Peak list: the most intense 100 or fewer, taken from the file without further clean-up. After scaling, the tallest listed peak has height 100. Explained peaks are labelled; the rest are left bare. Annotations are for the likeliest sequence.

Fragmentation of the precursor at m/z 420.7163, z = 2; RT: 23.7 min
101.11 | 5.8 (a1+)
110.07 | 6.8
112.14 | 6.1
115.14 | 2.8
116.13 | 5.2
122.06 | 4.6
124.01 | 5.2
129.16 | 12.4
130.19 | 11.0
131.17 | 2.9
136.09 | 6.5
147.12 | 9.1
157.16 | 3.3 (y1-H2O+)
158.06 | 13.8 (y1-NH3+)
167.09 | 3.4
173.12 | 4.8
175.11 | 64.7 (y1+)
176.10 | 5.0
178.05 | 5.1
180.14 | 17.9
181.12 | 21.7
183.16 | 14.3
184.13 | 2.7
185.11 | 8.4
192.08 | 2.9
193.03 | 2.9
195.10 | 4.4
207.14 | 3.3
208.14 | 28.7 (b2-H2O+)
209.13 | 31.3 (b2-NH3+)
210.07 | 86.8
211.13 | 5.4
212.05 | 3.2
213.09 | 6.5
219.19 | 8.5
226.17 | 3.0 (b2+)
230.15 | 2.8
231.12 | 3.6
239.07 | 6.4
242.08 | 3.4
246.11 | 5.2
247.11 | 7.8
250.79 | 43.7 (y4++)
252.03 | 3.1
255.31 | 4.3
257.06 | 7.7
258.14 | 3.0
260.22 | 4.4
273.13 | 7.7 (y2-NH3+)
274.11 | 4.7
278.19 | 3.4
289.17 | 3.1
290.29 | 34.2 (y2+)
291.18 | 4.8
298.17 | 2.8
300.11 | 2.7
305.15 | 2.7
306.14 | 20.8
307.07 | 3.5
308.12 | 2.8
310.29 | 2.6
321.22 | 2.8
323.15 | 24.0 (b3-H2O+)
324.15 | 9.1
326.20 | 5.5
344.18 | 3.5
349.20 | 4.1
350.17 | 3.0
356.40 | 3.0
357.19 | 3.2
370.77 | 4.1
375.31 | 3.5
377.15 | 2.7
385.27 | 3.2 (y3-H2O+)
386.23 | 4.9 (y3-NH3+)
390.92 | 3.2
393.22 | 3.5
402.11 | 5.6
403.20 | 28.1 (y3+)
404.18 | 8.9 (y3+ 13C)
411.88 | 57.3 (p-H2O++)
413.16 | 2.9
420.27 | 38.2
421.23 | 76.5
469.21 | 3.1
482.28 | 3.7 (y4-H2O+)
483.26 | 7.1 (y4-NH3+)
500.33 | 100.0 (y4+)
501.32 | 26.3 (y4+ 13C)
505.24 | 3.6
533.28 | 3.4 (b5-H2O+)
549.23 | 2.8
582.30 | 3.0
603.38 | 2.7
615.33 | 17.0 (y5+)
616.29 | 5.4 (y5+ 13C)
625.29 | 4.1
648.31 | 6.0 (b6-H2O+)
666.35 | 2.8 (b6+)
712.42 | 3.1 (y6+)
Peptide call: QPDPIDR
Reliability: high, 99%
Modifications: none
Monoisotopic mass: 839.4137 Da
Mass error: +5.1 ppm
Bond coverage: 6 of 6
Protein's organism: Trypanosoma brucei
Precursor neutral mass: 839.418 Da

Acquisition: Sample species: Trypanosoma brucei. Sample details: strain: procyclic form 29-13; material: mitochondrial extract; extract: streptavidin pulldown of biotinylated proteins; genotype: RESC6-TurboID, RESC14 RNAi. Proteolysis was carried out with trypsin. Fragmentation was carried out by HCD, with Orbitrap Fusion Lumos as the instrument. The fragment scans are low resolution (about ±0.5 m/z).